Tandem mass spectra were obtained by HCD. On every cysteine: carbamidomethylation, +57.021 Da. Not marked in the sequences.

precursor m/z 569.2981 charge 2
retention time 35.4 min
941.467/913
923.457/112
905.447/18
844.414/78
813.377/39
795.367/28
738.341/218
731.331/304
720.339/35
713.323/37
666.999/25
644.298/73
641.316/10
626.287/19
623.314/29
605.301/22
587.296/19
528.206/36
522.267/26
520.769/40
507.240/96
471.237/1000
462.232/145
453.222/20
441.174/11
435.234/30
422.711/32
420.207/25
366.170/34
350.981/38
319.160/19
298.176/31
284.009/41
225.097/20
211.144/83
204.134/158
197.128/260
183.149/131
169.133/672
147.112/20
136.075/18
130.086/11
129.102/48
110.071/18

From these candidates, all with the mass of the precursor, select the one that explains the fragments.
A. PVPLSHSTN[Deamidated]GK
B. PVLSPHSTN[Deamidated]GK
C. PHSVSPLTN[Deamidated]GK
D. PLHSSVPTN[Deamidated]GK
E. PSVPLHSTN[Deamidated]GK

It's A: PVPLSHSTN[Deamidated]GK.

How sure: 0.99
Fragment assignments:
147.112 → y1
204.134 → y2
319.160 → y3
420.207 → y4
507.240 → y5
644.298 → y6
731.331 → y7
366.170 → y7 2+
844.414 → y8
422.711 → y8 2+
941.467 → y9
471.237 → y9 2+
520.769 → y10 2+
197.128 → b2
129.102 → y1-H2O
130.086 → y1-NH3
626.287 → y6-H2O
713.323 → y7-H2O
923.457 → y9-H2O
462.232 → y9-H2O 2+
169.133 → a2
183.149 → int. PL-CO
211.144 → int. PL
225.097 → int. SH
298.176 → int. PLS
435.234 → int. PLSH
441.174 → int. HSTN[Deamidated]
522.267 → int. PLSHS
623.314 → int. PLSHST
110.071 → imm(H)